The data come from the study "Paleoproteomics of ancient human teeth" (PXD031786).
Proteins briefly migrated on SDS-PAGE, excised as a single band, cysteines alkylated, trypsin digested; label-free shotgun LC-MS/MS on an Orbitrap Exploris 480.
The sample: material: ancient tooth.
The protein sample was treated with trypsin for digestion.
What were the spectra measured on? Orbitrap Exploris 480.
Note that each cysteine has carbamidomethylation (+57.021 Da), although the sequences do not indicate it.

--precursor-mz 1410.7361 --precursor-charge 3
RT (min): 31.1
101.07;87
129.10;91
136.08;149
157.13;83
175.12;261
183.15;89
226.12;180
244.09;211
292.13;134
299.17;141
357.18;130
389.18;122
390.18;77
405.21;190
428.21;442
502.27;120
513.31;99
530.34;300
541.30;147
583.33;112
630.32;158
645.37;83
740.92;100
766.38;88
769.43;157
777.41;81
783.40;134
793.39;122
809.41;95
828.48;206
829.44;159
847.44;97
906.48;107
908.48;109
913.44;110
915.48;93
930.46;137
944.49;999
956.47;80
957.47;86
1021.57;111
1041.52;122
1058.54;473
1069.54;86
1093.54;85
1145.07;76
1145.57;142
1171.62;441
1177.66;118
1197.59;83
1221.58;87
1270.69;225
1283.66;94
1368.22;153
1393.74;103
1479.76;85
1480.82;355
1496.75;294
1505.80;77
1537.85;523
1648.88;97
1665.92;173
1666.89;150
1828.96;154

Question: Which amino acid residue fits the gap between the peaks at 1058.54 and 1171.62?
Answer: The gap amounts to 113.08; the matching residue is leucine or isoleucine (L/I) at residue mass 113.08.

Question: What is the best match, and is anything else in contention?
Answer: ALNEINQFYQKFPQYLQYLYQGPIVLNPW(ox)DQVKR
Assignment confidence: 0.85
Next best: ALNEINQFYQKFPQYLQYLYQGPIVLNP(ox)WDQVKR (0.05)
Localization is not certain.

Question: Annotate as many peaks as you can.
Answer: 175.12 = y1; 530.34 = y4; 645.37 = y5; 847.44 = y6; 944.49 = y7; 1058.54 = y8; 1171.62 = y9; 1270.69 = y10; 1480.82 = y12; 740.92 = y12++; 1537.85 = y13; 769.43 = y13++; 1665.92 = y14; 1828.96 = y15; 299.17 = b3; 428.21 = b4; 541.30 = b5; 783.40 = b7; 930.46 = b8; 1093.54 = b9; 1221.58 = b10; 1496.75 = b12; 1145.07 = b18++; 513.31 = y4-NH3; 829.44 = y6-H2O; 1041.52 = y8-NH3; 1648.88 = y14-NH3; 906.48 = y15-NH3++; 766.38 = b7-NH3; 913.44 = b8-NH3; 157.13 = a2; 226.12 = PQ internal; 244.09 = NE internal; 292.13 = YQ internal; 357.18 = LNE internal; 389.18 = PQY internal; 390.18 = NQF internal; 405.21 = QYL internal; 502.27 = PQYL internal; 630.32 = PQYLQ internal; 793.39 = PQYLQY internal; 101.07 = Imm-Q; 136.08 = Imm-Y; 1145.57 = b18++ 13C